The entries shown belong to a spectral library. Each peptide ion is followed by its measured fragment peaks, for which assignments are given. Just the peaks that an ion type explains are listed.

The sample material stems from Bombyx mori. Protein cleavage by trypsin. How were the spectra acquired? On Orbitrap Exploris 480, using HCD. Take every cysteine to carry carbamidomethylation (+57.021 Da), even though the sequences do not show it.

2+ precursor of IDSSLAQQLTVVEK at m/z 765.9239
201.124,352 = a2; 229.119,621 = b2; 258.146,207 = y2-H2O; 272.088,187 = int(DSS-H2O); 276.156,253 = y2; 290.100,81 = int(DSS); 328.160,87 = int(AQQ); 375.228,329 = y3
385.173,470 = b4-H2O; 403.183,207 = b4; 474.294,206 = y4; 575.343,324 = y5; 688.426,280 = y6; 799.458,131 = y7-NH3; 816.487,348 = y7; 927.519,230 = y8-NH3
944.545,514 = y8; 998.556,103 = y9-NH3; 1015.582,999 = y9; 1128.666,234 = y10; 1302.725,180 = y12; 1417.757,175 = y13
Reliability: firm, 99%

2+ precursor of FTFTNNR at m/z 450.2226
120.081,999 = Imm-F; 158.093,52 = y1-NH3; 175.119,281 = y1; 221.129,378 = a2; 231.112,94 = b2-H2O; 249.124,96 = b2; 386.178,31 = y3-NH3; 403.207,72 = y3
633.312,33 = y5-H2O; 651.323,510 = y5; 734.356,32 = y6-H2O; 752.370,198 = y6
Reliability: firm, 98%

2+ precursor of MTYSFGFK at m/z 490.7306
104.053,324 = Imm-M; 120.081,704 = Imm-F; 129.102,999 = y1-H2O; 130.087,409 = y1-NH3; 136.076,553 = Imm-Y; 147.113,515 = y1; 205.101,146 = a2; 233.096,62 = b2
292.131,47 = int(SFG); 294.182,61 = y2; 351.206,105 = y3; 498.272,87 = y4; 585.307,138 = y5; 748.368,158 = y6; 849.412,124 = y7
Reliability: firm, 99%